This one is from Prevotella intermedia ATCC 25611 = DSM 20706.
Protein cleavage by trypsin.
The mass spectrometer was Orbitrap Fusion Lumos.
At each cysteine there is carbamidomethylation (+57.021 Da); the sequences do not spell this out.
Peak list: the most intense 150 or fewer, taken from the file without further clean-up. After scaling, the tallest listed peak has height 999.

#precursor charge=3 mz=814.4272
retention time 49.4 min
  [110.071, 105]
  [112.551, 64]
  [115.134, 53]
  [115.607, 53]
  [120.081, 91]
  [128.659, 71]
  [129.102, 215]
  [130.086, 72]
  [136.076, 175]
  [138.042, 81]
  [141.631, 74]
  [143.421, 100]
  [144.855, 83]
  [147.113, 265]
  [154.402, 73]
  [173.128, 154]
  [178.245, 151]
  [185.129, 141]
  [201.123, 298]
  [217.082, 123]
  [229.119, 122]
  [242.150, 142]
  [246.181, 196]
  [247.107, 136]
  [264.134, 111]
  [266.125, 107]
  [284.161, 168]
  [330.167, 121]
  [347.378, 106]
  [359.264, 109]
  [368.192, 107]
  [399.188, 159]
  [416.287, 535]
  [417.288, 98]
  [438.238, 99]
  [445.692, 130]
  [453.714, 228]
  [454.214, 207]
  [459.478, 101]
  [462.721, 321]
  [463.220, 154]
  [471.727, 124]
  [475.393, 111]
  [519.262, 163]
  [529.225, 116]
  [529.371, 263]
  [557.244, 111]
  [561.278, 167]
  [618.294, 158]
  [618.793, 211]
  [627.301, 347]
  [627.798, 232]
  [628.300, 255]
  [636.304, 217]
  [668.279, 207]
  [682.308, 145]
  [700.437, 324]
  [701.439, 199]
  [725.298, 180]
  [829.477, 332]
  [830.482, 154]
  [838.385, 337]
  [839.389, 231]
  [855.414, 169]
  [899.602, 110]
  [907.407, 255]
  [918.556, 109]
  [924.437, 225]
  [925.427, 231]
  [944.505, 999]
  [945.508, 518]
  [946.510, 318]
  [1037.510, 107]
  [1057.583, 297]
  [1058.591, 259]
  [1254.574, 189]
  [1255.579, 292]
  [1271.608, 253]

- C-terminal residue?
  K, that is, lysine.

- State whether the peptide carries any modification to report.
  No, nothing to report.

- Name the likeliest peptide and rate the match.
  QYQHQGLSLTDLIDEGNIGLVK
Certainty: high, 99%
Other contenders: none in contention

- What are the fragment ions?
  imm H at 110.07, y1-H2O at 129.10, y1-NH3 at 130.09, imm Y at 136.08, y1 at 147.11, internal LS-CO at 173.13, internal LS at 201.12, internal TD at 217.08, internal DL at 229.12, y2 at 246.18, a2 at 264.13, internal QH at 266.13, internal LTD at 330.17, y3 at 359.26, y4 at 416.29, y4 iso1 at 417.29, b8-H2O^2 at 462.72, b8-H2O^2 iso1 at 463.22, b8^2 at 471.73, b9-H2O^2 at 519.26, y5 at 529.37, b4 at 557.24, b11-H2O^2 at 627.30, b11-H2O^2 iso1 at 627.80, b11-H2O^2 iso2 at 628.30, b11^2 at 636.30, b5-NH3 at 668.28, y7 at 700.44, y7 iso1 at 701.44, b6-NH3 at 725.30, y8 at 829.48, y8 iso1 at 830.48, b7-NH3 at 838.39, b7-NH3 iso1 at 839.39, b7 at 855.41, b8-H2O at 924.44, y9 at 944.51, y9 iso1 at 945.51, y9 iso2 at 946.51, b9-H2O at 1037.51, y10 at 1057.58, y10 iso1 at 1058.59, b11-NH3 at 1254.57, b11 at 1271.61

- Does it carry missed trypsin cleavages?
  None were missed.

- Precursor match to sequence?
  0.0 ppm, based on a calculated m/z of 814.4272.

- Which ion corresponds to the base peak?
  What appears at m/z 944.505 is y9, namely the last 9 residues (DEGNIGLVK), charge 1+.